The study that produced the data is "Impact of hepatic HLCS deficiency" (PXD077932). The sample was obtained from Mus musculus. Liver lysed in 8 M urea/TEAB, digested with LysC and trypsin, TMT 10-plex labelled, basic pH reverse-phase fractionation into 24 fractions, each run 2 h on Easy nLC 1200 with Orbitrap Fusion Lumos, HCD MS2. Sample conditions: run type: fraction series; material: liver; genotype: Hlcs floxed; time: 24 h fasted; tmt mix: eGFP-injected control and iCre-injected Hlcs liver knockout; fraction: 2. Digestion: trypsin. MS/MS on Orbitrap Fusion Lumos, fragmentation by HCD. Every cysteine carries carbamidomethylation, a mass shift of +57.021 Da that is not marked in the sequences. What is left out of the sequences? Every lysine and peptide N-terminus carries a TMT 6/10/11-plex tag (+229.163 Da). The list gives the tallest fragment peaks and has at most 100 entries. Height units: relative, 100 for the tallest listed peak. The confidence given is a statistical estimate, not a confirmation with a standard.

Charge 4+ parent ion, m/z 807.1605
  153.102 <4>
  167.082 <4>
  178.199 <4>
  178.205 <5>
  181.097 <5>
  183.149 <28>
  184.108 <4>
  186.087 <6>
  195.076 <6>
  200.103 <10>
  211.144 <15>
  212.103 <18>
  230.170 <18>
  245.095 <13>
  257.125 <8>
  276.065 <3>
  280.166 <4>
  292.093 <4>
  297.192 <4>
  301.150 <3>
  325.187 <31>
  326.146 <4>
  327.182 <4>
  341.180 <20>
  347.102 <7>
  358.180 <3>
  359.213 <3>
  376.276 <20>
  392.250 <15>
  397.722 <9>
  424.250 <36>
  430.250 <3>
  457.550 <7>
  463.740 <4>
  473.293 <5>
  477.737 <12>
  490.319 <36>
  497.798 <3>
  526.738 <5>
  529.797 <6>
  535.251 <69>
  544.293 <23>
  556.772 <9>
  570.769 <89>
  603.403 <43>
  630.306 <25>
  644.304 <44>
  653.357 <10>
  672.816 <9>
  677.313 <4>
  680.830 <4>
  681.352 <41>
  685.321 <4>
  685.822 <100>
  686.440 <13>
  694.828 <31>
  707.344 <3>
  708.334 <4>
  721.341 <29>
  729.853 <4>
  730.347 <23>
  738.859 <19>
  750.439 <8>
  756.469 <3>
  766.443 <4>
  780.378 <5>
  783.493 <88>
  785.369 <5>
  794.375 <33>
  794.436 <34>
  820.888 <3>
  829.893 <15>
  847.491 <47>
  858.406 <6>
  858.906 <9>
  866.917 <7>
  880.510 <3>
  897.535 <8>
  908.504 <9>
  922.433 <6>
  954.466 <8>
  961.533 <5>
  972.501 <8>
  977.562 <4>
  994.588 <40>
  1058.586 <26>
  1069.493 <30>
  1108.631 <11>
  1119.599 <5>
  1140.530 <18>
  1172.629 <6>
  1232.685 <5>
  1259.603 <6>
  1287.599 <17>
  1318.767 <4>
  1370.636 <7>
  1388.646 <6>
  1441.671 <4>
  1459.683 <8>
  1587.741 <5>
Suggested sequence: EANHLCDAFTAQAGQPINPNPM[Oxidation]LNK (confidence 0.99)
Modifications: oxidation on M22 | Molecular formula: C133[13C]8H223N37[15N]2O43S2 | Theoretical neutral mass: 3224.6112 Da | Precursor mass error: +0.5 ppm | Matched intensity: 87% | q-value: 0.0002 | Source protein: Cytochrome P450 2D9 (Cyp2d9, P11714) | Protein's organism: Mus musculus | Measured neutral mass: 3224.613 Da | Stretches of unproven order: P16-I17
Annotated peaks: 183.149 internal PI-CO | 184.108 internal NP-CO | 186.087 internal AN | 200.103 internal AQ | 211.144 internal PI | 212.103 internal NP | 230.170 whole tag | 245.095 internal PM[Oxidation] | 257.125 internal QAG | 276.065 internal CD | 301.150 internal TAQ | 325.187 internal PIN | 326.146 internal NPN | 341.180 b4++ | 347.102 internal CDA | 358.180 internal PM[Oxidation]L | 359.213 b1 | 376.276 y1 | 392.250 y5-CH4SO++ | 397.722 b5++ | 424.250 y5++ | 430.250 b2 | 473.293 y2-NH3 | 477.737 b6++ | 490.319 y2 | 497.798 y7-CH4SO++ | 526.738 b7-NH3++ | 529.797 y7++ | 535.251 b7++ | 544.293 b3 | 570.769 b8++ | 603.403 y3 | 644.304 b9++ | 653.357 a4 | 681.352 b4 | 685.822 b10-H2O++ | 686.440 y4-CH4SO | 694.828 b10++ | 721.341 b11-H2O++ | 730.347 b11++ | 750.439 y4 | 766.443 a5 | 783.493 y5-CH4SO | 785.369 b12-H2O++ | 794.375 b12++ | 794.436 b5 | 820.888 b13-H2O++ | 829.893 b13++ | 847.491 y5 | 858.406 b14++ | 858.906 b14++ 13C | 897.535 y6-CH4SO | 922.433 b15++ | 954.466 b6 | 961.533 y6 | 994.588 y7-CH4SO | 1058.586 y7 | 1069.493 b7 | 1108.631 y8-CH4SO | 1140.530 b8 | 1172.629 y8 | 1259.603 a9 | 1287.599 b9 | 1318.767 y10-CH4SO | 1370.636 b10-H2O | 1388.646 b10 | 1441.671 b11-H2O | 1459.683 b11 | 1587.741 b12